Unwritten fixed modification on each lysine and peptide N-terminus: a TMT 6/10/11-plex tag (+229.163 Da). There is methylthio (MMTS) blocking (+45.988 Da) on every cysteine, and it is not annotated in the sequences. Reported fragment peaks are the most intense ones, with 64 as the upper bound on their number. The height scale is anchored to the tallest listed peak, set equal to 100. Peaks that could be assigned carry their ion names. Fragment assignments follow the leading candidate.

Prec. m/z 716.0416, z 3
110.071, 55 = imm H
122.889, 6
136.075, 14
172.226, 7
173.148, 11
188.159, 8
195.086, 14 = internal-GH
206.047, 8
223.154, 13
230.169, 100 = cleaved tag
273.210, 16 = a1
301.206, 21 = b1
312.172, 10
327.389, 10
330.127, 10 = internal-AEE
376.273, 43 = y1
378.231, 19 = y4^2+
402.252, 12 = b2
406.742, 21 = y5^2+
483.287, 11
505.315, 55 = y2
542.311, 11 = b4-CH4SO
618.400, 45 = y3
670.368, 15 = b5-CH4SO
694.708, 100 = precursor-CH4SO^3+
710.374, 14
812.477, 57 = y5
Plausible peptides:
1. ATM(+15.99)GQAEEATVGHIEK - secure
Modifications: oxidation on M3 | Formula: C85[13C]8H154N22[15N]2O31S | Mass error: -5.2 ppm | Explained intensity: 84% | Bond coverage: 7 of 15 | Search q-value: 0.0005 | Measured neutral mass: 2145.103 Da

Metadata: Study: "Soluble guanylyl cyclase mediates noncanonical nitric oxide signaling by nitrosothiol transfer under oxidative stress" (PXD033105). Species in the dataset: Mus musculus and Rattus norvegicus. Protein digestion was performed with trypsin. Note that the instrument was Q Exactive HF.